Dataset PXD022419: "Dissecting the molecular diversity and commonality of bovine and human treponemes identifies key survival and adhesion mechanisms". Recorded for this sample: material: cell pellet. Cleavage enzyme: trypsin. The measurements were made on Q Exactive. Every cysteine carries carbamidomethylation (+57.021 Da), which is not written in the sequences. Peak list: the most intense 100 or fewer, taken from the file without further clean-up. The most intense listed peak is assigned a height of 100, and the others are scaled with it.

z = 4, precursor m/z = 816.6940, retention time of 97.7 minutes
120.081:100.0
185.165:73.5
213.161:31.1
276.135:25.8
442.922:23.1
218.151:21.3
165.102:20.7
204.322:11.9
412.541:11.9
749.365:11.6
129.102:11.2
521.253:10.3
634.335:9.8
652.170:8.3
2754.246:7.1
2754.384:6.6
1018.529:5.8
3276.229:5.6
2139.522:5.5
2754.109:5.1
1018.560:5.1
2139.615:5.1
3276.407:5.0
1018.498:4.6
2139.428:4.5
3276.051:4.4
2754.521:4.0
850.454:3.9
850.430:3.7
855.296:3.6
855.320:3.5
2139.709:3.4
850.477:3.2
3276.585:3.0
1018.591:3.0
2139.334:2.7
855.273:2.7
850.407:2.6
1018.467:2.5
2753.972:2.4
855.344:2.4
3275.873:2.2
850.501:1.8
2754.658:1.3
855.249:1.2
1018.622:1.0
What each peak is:
218.15: y2
521.25: y5
634.34: y6
749.37: y7
1018.53: y10
1018.56: y19++
213.16: b2
129.10: y1-H2O
185.17: a2
276.14: internal FQ
120.08: imm F
Sequence: LVFQALAEQDLLGKDKYDVVAVVDLSTDAK
Confidence: uncertain